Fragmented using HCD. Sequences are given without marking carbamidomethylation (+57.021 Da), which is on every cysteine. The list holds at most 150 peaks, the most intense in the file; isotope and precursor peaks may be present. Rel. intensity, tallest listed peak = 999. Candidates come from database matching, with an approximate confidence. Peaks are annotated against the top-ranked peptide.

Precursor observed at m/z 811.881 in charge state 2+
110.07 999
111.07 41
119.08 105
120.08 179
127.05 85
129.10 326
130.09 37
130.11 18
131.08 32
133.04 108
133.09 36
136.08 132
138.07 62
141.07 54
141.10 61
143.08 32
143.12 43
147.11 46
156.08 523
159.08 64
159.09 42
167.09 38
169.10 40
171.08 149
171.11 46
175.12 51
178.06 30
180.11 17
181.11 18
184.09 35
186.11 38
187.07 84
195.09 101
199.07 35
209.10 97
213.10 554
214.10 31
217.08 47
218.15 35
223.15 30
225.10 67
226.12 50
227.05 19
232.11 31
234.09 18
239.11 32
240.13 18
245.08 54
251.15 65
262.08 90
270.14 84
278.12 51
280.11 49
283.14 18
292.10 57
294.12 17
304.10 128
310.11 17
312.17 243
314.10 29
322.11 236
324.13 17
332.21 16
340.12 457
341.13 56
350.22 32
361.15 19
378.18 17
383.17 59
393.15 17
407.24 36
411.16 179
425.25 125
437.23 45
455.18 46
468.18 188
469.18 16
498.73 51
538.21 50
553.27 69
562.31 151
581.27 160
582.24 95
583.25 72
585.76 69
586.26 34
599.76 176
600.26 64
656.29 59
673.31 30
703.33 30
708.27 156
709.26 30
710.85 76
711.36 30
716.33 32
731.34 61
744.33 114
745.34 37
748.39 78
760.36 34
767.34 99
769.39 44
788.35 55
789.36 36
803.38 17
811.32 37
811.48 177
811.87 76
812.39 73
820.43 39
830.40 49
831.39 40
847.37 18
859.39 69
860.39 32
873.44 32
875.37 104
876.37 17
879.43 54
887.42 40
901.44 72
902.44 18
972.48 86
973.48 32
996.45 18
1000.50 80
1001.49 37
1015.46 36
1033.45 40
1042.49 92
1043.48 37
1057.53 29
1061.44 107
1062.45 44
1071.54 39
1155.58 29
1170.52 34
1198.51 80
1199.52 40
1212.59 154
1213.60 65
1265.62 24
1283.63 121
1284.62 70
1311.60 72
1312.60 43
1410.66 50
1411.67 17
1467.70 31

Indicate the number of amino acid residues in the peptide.
It contains 14 residues.

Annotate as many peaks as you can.
H immonium = 110.07, H immonium isotope = 111.07, Y immonium = 136.08, y1-H2O = 138.07, int(GL-CO) = 143.12, y1 = 156.08, W immonium = 159.09, int(GL) = 171.11, int(HA-CO) = 181.11, y2-H2O = 195.09, int(HA) = 209.10, y2 = 213.10, y2 isotope = 214.10, int(HL-CO) = 223.15, int(SH) = 225.10, int(HL) = 251.15, y3 = 312.17, b3-H2O = 322.11, b3 = 340.12, b3 isotope = 341.13, int(HLV) = 350.22, a4 = 383.17, b4-H2O = 393.15, y4-H2O = 407.24, b4 = 411.16, y4 = 425.25, int(WHL) = 437.23, int(MWH) = 455.18, b5 = 468.18, b5 isotope = 469.18, a6 = 553.27, y5 = 562.31, b6 = 581.27, b10++ = 599.76, b10++ isotope = 600.26, y12++ = 710.85, y12++ isotope = 711.36, a7 = 716.33, b7 = 744.33, b7 isotope = 745.34, y6 = 748.39, precursor++ = 811.87, a8 = 847.37, b8 = 875.37, b8 isotope = 876.37, y7 = 879.43, a9 = 1033.45, y8 = 1042.49, b9 = 1061.44, b9 isotope = 1062.45, y9 = 1155.58, a10 = 1170.52, b10 = 1198.51, b10 isotope = 1199.52, y10 = 1212.59, y10 isotope = 1213.60, y11 = 1283.63, b11 = 1311.60, b11 isotope = 1312.60, b12 = 1410.66, b12 isotope = 1411.67

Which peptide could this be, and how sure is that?
DSHAGLYMWHLVGH (0.99)

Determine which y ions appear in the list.
y1, y2, y3, y4, y5, y6, y7, y8, y9, y10, y11 and y12.

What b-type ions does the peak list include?
b3, b4, b5, b6, b7, b8, b9, b10, b11 and b12.